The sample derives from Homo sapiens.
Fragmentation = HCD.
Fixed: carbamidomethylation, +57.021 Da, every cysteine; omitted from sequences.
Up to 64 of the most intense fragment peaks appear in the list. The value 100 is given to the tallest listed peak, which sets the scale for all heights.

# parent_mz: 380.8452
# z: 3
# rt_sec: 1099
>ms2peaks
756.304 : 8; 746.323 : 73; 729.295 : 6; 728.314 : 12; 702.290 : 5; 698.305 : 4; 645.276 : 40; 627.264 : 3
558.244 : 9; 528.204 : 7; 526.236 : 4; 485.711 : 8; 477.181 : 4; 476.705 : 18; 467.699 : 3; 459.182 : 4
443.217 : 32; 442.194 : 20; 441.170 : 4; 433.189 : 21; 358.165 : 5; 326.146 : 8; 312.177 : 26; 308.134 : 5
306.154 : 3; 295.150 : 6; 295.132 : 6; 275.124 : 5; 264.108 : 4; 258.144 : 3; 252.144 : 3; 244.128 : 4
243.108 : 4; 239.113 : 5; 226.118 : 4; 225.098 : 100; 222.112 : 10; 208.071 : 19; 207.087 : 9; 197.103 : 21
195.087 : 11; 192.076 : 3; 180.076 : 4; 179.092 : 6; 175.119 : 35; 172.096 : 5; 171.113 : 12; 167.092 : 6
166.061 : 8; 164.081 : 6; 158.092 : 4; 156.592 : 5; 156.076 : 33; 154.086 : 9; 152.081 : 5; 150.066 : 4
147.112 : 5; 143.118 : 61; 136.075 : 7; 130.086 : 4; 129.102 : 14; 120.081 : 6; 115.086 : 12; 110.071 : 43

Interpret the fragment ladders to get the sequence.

The precursor m/z of 380.8452 at charge 3+ translates to a neutral mass of 1139.514 Da.

y fragments, read from the C-terminus, starting with one water and one proton (19.018):
y1 175.119: +156.101 = R
y2 312.177: +137.058 = H
y3 443.217: +131.040 = M
y4 558.244: +115.027 = D
y5 645.276: +87.032 = S
y6 746.323: +101.047 = T
Last y ion to MH+: 394.20 = a stretch of undetermined residues

Beginning at a proton (1.007), read the b ions from the N-terminus:
b2 171.113: +170.106 = a gap that could be A + V, or G + L/I
b3 258.144: +87.031 = S
b? 698.305: +440.161 = a stretch of undetermined residues
How far from the last b ion to MH+ minus water? 424.21 = a stretch of undetermined residues

Across the two ladders, b 258.144 to the complement of y 746.323: 137.06 = H

Putting the steps together: {170.106}SHTSDMHR. This is not a full sequence.

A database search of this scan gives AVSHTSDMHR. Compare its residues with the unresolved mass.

170.106 = AV (calculated 170.106)
The peptide's calculated mass is 1139.514 Da.

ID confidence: very strong, 99%
Assignments:
y1: 175.119
y2: 312.177
y2 2+: 156.592
y3: 443.217
y3 2+: 222.112
y4: 558.244
y5: 645.276
y6: 746.323
y7 2+: 442.194
y7 3+: 295.132
y8 2+: 485.711
b2: 171.113
b3: 258.144
b7: 698.305
y1-NH3: 158.092
y2-NH3: 295.150
y5-H2O: 627.264
y6-H2O: 728.314
y6-NH3: 729.295
y7-H2O 2+: 433.189
y8-H2O 2+: 476.705
y9-H2O 2+: 526.236
a2: 143.118
internal SH-CO: 197.103
internal SH-H2O: 207.087
internal SH: 225.098
internal HT: 239.113
internal SHT-H2O: 308.134
internal SHT: 326.146
internal HTSD: 441.170
Imm-H: 110.071